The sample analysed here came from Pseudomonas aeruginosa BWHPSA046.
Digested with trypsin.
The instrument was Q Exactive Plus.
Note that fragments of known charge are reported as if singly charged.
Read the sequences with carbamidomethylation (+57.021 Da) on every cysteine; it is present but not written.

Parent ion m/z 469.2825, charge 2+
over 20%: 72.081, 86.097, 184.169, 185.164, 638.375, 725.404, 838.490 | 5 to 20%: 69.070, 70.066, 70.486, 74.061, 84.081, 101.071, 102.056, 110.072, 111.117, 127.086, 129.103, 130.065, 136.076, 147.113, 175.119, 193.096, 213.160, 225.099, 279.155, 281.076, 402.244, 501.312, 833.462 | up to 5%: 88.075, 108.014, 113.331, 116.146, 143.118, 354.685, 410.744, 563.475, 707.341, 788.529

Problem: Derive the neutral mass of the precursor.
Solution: Take the m/z, subtract 1.00728, multiply what remains by 2, and you get 936.550 Da.

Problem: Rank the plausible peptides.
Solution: VLSHVQVR [0.99]

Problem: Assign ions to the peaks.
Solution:
- y1, 175.119
- y3, 402.244
- y4, 501.312
- y5, 638.375
- y6, 725.404
- y7, 838.490
- b2, 213.160
- y7-H2O^2, 410.744
- a2, 185.164
- int. SH, 225.099
- Imm-V, 72.081
- Imm-L/I, 86.097
- Imm-Q, 101.071
- Imm-H, 110.072

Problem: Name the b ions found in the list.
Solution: b2.